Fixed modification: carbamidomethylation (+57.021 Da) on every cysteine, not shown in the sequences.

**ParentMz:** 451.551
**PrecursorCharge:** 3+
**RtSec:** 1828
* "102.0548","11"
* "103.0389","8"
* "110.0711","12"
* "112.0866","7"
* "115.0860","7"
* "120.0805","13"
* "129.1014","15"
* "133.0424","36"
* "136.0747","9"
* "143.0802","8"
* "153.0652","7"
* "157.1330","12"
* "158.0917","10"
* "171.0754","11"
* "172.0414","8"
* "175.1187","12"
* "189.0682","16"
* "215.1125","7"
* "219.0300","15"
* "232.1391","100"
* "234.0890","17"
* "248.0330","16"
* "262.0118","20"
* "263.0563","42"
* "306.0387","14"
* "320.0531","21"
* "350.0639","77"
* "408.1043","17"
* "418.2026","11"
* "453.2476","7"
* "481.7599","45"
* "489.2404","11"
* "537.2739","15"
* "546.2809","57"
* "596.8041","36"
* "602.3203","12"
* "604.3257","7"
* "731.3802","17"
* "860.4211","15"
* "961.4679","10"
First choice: CTEGFRLAADGR
Conf.: very high
Formula: C55H89N19O19S; Explained intensity: 53%; Taxon: Homo sapiens
Ion assignments: 102.0548 = imm. E | 112.0866 = imm. R-17 | 115.0860 = internal-AA-28 | 120.0805 = imm. F | 133.0424 = a1 | 143.0802 = internal-AA | 158.0917 = y1-17 | 175.1187 = y1 | 215.1125 = y2-17 | 232.1391 = y2 | 234.0890 = a2 | 418.2026 = y4 | 453.2476 = y8(2+) | 481.7599 = y9(2+) | 489.2404 = y5 | 537.2739 = y10-18(2+) | 546.2809 = y10(2+) | 596.8041 = y11(2+) | 602.3203 = y6

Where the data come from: Origin (species): Homo sapiens. Conditions of this sample: material: urine; method: MStern blot, Q Exactive, 75 min gradient, DDA. Proteins were cut into peptides with trypsin. Peptides were fragmented with HCD.